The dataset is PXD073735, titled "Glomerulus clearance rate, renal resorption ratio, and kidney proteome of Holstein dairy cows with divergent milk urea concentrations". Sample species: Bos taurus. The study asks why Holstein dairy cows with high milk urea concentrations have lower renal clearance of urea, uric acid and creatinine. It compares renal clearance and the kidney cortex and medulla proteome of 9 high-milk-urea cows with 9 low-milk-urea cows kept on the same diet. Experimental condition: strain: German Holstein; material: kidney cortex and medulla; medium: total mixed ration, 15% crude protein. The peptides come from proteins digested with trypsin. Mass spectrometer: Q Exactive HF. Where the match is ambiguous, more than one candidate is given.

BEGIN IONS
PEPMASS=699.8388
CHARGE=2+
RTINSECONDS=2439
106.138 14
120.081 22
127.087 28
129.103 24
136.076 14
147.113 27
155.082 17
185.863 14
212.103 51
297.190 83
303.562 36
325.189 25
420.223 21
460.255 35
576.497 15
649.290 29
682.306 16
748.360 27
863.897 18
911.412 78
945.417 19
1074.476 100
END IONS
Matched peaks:
y4	420.223
y6 +ND	649.290
y7 +V	748.360
y8 +Y	911.412
y9 +Y	1074.476
b2 +GP	155.082
b3 +G	212.103
b4 +L	325.189
a2	127.087
a4	297.190
imm(Y)	136.076
Candidate: GPGLYYVNDSGTR
Chance of being right: 99%
Lower-ranked matches: n/a
Elemental formula: C61H91N17O21; Calculated monoisotopic mass: 1397.6575 Da; Precursor mass error: +3.9 ppm; Share of listed intensity explained: 66%; Backbone bonds with an ion: 7 of 12; From protein: Proteasome subunit beta type-8 (A0A7T0IG86); Observed mass: 1397.663 Da; Residues the ladder does not order: G1-P2, N8-D9, S10-R13